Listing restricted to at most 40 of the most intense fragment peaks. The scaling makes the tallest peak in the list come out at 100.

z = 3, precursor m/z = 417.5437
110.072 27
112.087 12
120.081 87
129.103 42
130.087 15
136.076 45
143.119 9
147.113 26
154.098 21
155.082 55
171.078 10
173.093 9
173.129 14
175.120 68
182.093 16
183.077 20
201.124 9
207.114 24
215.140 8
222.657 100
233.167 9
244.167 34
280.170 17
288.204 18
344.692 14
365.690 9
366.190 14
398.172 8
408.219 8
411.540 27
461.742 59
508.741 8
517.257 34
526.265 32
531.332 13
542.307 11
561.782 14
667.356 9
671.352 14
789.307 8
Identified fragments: 175.120 = y_1, 222.657 = y_3++, 280.170 = y_4++, 344.692 = y_5++, 461.742 = y_7++, 526.265 = y_8++, 561.782 = y_9++, 542.307 = y_4-NH3, 671.352 = y_5-NH3, 517.257 = y_8-H2O++, 182.093 = b_2-H2O, 183.077 = b_2-NH3, 398.172 = b_4-H2O, 789.307 = b_7-H2O, 411.540 = prec-H2O+++, 112.087 = immonium R-NH3, 120.081 = immonium F
Shortlist:
  QAESFEDLRR (prob. 0.99)
Modifications: none; Precursor mass error: +3.3 ppm; Bonds covered: 7 of 9; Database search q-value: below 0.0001; Source protein: THO complex subunit 2 (THOC2, Q8NI27); Protein's organism: Homo sapiens

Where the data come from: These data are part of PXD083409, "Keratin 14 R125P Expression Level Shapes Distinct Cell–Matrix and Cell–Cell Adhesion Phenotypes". The sample comes from Homo sapiens. Sample details: material: integrin adhesion complexes from keratinocytes; time: 72 h culture; extract: DTBP-crosslinked integrin adhesion complex isolation, in-gel trypsin digestion. Digestion was done with trypsin. The measurements were made on Q Exactive HF.